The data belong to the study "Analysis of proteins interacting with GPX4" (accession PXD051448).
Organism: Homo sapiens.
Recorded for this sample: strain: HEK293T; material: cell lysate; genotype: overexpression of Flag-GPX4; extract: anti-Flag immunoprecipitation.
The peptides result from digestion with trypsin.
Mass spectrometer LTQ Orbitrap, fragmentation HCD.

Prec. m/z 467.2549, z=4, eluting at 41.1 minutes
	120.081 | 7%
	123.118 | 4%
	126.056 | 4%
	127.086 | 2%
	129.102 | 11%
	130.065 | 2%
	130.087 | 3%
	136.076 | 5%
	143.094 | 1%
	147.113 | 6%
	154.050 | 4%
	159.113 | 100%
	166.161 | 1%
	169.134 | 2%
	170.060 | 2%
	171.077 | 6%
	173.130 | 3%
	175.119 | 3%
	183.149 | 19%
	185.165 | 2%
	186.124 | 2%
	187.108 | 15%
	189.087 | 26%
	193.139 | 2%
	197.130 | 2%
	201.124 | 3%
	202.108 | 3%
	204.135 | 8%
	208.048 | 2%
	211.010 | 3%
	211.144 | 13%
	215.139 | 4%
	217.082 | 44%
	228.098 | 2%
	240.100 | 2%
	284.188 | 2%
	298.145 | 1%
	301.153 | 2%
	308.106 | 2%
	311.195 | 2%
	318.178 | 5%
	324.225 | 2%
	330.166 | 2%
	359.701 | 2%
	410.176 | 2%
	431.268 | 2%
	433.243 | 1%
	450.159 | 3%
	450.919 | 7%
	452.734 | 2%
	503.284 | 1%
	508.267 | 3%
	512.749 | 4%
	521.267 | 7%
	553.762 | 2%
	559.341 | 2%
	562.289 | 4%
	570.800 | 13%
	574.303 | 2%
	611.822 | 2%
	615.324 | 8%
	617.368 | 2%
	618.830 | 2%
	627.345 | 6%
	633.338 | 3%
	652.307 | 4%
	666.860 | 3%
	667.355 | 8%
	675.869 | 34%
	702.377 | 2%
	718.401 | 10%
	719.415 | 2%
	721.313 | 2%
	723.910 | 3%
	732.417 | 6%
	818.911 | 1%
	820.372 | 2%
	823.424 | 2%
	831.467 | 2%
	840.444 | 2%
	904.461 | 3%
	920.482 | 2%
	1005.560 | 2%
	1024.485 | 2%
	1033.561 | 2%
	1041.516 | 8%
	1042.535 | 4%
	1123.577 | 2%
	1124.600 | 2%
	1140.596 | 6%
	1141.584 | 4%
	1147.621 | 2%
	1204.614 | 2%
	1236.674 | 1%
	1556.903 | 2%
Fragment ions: 129.102 y1-H2O, 130.087 y1-NH3, 147.113 y1, 159.113 a2, 183.149 internal LP-CO, 186.124 y2-H2O, 187.108 b2, 189.087 internal SE-CO, 204.135 y2, 211.144 internal LP, 217.082 internal SE, 301.153 y3-NH3, 318.178 y3, 330.166 internal SEL, 431.268 y4, 450.919 y11^3, 452.734 y7^2, 508.267 internal VHRD, 512.749 y8-NH3^2, 521.267 y8^2, 562.289 y9-NH3^2, 570.800 y9^2, 618.830 y10-NH3^2, 627.345 y10^2, 633.338 y5, 666.860 y11-H2O^2, 667.355 y11-NH3^2, 675.869 y11^2, 718.401 internal PIVHRD, 732.417 y12^2, 823.424 b14-NH3^2, 840.444 y14^2, 904.461 y7, 1024.485 y8-NH3, 1041.516 y8, 1123.577 y9-NH3, 1140.596 y9
Shortlist:
* SVSELPIVHRDW[Oxidation]LNGK: 0.90
Mods: oxidation on W12 | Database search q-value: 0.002 | Measured neutral mass: 1864.990 Da | Order not shown by the fragments: S1-V2, S3-E4, R10-D11